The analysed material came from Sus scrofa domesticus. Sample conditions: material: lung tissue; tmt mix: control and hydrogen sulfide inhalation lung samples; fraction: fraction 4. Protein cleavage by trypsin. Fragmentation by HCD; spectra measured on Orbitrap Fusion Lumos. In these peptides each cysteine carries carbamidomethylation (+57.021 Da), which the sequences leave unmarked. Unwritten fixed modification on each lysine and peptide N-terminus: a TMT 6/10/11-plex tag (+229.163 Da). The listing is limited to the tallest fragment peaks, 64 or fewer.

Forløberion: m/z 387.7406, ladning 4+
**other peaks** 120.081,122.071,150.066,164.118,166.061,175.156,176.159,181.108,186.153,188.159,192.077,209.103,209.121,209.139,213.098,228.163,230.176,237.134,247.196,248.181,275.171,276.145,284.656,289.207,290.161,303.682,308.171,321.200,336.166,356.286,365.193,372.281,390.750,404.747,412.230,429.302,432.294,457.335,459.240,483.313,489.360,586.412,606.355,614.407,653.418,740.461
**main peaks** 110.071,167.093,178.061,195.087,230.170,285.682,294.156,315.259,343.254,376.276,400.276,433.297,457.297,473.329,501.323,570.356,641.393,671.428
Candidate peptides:
#1 IGTIGHVAHGK - near certain
Error: -1.1 ppm; Intensity explained: 82%; Cleavages seen: 10 of 10; Order not shown by the fragments: none
Matched peaks:
ion	m/z
y1 +K	376.276
y2 +G	433.297
y3 +H	570.356
y3 2+	285.682
y4 +A	641.393
y4 2+	321.200
y5 +V	740.461
b1 +I	343.254
b2 +G	400.276
b3 +T	501.323
b4 +I	614.407
b5 +G	671.428
b6 2+ +H	404.747
b3-H2O	483.313
b5-H2O	653.418
a1	315.259
a2	372.281
a3	473.329
a4	586.412
GH-CO internal	167.093
AH-CO internal	181.108
GH internal	195.087
AH internal	209.103
HV-CO internal	209.139
HV internal	237.134
GHV internal	294.156
IGH internal	308.171
GHVA internal	365.193
imm. H	110.071
intact tag	230.170